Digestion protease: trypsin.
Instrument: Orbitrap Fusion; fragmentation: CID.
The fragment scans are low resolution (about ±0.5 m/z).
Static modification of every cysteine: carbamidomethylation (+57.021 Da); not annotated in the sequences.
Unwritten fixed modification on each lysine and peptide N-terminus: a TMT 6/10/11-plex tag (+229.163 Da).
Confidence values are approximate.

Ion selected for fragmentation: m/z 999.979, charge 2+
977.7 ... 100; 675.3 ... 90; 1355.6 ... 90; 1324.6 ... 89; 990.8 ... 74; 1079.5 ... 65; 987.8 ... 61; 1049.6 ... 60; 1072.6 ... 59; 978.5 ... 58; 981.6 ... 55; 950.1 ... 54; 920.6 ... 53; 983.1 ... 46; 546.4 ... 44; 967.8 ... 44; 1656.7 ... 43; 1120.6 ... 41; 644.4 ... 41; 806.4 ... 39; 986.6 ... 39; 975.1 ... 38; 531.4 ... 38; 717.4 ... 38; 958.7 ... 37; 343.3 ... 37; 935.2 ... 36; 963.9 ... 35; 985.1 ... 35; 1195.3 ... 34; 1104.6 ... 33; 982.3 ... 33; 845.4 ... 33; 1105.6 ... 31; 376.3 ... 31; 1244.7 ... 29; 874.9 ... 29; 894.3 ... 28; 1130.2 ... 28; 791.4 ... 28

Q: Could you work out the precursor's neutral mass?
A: That works out to 1997.943 Da: (m/z − 1.00728) × 2.

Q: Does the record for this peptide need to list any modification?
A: No, none to report.

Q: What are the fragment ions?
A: 343.3 b1 | 531.4 b3 | 546.4 y4 | 644.4 b4 | 675.3 y5 | 791.4 b5 | 920.6 b6 | 990.8 precursor-H2O^2 | 1049.6 b7 | 1079.5 y8 | 1324.6 b9 | 1355.6 y10 | 1656.7 y13

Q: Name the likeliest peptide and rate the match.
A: LSTIFEECDEELER
Confidence: 0.99